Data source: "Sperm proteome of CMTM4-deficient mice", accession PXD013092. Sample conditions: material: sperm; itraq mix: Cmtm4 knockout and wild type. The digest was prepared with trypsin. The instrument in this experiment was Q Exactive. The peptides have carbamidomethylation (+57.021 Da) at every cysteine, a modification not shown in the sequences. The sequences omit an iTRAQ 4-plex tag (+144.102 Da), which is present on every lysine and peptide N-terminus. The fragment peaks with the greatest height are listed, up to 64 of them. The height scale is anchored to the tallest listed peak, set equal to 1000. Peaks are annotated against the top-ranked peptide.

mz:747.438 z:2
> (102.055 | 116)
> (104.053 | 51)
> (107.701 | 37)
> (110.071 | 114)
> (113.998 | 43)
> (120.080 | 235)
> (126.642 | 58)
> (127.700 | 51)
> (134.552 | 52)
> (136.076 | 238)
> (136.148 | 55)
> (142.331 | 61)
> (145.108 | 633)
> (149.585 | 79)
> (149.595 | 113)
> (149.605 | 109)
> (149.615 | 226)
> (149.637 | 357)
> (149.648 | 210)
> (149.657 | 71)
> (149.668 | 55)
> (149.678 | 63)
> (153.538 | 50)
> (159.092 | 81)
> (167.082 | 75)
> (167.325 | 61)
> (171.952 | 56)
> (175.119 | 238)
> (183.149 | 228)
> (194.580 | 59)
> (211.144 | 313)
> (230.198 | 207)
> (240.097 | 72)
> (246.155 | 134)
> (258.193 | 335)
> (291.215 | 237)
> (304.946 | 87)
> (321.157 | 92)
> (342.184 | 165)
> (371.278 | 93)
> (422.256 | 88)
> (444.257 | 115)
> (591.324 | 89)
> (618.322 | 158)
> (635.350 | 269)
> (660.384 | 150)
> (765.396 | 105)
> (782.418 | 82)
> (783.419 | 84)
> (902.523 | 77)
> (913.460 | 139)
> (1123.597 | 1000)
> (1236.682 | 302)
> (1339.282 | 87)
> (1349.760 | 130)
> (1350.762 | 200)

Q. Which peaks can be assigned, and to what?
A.
y1 +R 175.119
y5 635.350
y6 +F 782.418
y7 +M 913.460
y9 +PI 1123.597
y10 +L 1236.682
b1 +I 258.193
b2 +L 371.278
y2-NH3 321.157
y5-NH3 618.322
y6-NH3 765.396
a1 230.198
int LP-CO 183.149
int LP 211.144
int PIM 342.184
M immonium 104.053
F immonium 120.080
Y immonium 136.076
whole tag 145.108

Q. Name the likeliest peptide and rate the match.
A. ILPIMFPSLYR
Confidence in the match: 99%
Also possible: none in contention

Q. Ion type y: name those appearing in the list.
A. y1, y5, y6, y7, y9 and y10.

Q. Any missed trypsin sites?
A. It has none.